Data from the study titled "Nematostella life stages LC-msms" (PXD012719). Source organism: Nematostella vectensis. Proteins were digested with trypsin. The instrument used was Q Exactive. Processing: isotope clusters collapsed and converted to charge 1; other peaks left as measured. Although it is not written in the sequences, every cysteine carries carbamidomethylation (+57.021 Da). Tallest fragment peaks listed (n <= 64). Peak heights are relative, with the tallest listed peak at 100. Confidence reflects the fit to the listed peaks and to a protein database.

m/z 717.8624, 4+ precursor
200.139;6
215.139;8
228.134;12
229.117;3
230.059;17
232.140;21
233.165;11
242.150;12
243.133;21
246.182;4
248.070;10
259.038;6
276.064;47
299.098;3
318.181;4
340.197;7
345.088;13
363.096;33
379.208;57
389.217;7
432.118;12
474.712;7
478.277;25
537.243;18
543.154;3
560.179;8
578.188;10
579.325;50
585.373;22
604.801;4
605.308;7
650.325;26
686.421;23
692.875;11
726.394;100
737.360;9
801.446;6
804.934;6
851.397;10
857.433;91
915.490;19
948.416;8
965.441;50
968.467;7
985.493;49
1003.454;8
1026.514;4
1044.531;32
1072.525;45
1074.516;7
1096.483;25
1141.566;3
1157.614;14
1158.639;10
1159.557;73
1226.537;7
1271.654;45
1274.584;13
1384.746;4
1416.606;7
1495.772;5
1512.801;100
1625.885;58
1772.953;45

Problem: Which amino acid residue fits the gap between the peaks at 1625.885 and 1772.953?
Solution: For a gap of 147.068, the match is phenylalanine (F), with residue mass 147.068.

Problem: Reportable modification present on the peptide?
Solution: Nope.

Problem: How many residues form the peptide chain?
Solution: 26 residues in total.

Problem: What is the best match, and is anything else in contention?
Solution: GHLDNISNNMFIGAINIENDTPNKVK
Match probability: 0.99
Other contenders: none close

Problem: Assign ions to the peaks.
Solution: 200.139 -> internal NI-CO, 215.139 -> internal IE-CO, 228.134 -> internal NI, 229.117 -> internal LD, 242.150 -> internal IGA, 243.133 -> internal IE, 246.182 -> y2, 318.181 -> internal FIG, 340.197 -> internal PNK, 389.217 -> internal FIGA, 474.712 -> b9-NH3++, 537.243 -> b5, 585.373 -> y5, 650.325 -> b6, 686.421 -> y6, 692.875 -> y12++, 737.360 -> b7, 801.446 -> y7, 804.934 -> y15-NH3++, 851.397 -> b8, 915.490 -> y8, 948.416 -> b9-NH3, 965.441 -> b9, 968.467 -> b18-H2O++, 1026.514 -> y9-H2O, 1044.531 -> y9, 1096.483 -> b10, 1157.614 -> y10, 1271.654 -> y11, 1384.746 -> y12, 1495.772 -> y14-NH3, 1512.801 -> y14, 1625.885 -> y15, 1772.953 -> y16

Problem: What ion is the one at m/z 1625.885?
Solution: That peak, m/z 1625.885, is y15: the last 15 residues (IGAINIENDTPNKVK), charge 1+.

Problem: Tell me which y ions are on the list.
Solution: y2, y5, y6, y7, y8, y9, y10, y11, y12, y14, y15 and y16.

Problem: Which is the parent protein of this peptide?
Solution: aconitate hydratase (NEMVEDRAFT_v1g179073, A7RKR4), residues 511 to 536.